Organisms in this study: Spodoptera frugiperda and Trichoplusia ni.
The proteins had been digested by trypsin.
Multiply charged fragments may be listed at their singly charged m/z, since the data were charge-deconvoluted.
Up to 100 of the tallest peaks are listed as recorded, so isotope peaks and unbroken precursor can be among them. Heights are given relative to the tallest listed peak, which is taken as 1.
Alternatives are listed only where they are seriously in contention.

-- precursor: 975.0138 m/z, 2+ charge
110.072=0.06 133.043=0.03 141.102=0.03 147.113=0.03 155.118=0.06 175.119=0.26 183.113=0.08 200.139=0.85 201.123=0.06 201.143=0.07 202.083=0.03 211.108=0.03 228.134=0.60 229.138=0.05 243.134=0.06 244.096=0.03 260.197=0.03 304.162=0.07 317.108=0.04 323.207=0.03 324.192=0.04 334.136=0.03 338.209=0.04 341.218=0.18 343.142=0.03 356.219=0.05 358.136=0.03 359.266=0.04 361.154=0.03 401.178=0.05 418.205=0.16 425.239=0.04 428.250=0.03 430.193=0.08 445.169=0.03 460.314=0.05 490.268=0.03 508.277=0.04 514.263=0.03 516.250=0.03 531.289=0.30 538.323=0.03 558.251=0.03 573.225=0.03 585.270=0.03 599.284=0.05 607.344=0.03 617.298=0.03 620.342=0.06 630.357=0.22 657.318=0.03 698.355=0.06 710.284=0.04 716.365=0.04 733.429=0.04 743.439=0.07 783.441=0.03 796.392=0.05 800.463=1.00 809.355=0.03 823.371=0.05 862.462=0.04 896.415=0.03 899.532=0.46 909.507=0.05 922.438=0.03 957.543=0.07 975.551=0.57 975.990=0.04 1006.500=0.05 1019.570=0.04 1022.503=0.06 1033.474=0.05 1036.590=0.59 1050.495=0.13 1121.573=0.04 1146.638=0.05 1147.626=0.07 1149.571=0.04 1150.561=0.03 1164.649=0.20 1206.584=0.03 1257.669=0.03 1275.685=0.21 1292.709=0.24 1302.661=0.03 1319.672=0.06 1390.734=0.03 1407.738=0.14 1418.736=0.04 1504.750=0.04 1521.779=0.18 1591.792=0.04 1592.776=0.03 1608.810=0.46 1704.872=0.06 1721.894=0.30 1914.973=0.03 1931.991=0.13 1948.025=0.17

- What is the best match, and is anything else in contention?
  NILSNDQQHVGLVLNER [firm, 99%]

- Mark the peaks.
  175.119 (y_1) | 304.162 (y_2) | 418.205 (y_3) | 531.289 (y_4) | 630.357 (y_5) | 743.439 (y_6) | 800.463 (y_7) | 899.532 (y_8) | 1036.590 (y_9) | 1164.649 (y_10) | 1292.709 (y_11) | 1407.738 (y_12) | 1521.779 (y_13) | 1608.810 (y_14) | 1721.894 (y_15) | 228.134 (b_2) | 341.218 (b_3) | 428.250 (b_4) | 657.318 (b_6) | 1050.495 (b_9) | 1149.571 (b_10) | 1206.584 (b_11) | 1319.672 (b_12) | 1418.736 (b_13) | 401.178 (y_3-NH3) | 514.263 (y_4-NH3) | 783.441 (y_7-NH3) | 1019.570 (y_9-NH3) | 1146.638 (y_10-H2O) | 1147.626 (y_10-NH3) | 1275.685 (y_11-NH3) | 1504.750 (y_13-NH3) | 1591.792 (y_14-NH3) | 796.392 (y_14-NH3^2+) | 1704.872 (y_15-NH3) | 211.108 (b_2-NH3) | 323.207 (b_3-H2O) | 324.192 (b_3-NH3) | 896.415 (b_8-NH3) | 1033.474 (b_9-NH3) | 200.139 (a_2) | 1022.503 (a_9) | 1121.573 (a_10) | 183.113 (LS-H2O internal) | 201.123 (LS internal) | 202.083 (SN internal) | 317.108 (SND internal) | 358.136 (NDQ internal) | 430.193 (LSND internal) | 445.169 (SNDQ internal) | 110.072 (imm. H) | 201.143 (a_2 M+1) | 229.138 (b_2 M+1)

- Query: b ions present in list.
  b2, b3, b4, b6, b9, b10, b11, b12 and b13.

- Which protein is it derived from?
  Protein BCCIP homolog (LOC118270656, A0A2H1X1Z7, Spodoptera frugiperda), residues 157 to 173.

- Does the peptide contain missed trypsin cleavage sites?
  No.

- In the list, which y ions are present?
  y1, y2, y3, y4, y5, y6, y7, y8, y9, y10, y11, y12, y13, y14 and y15.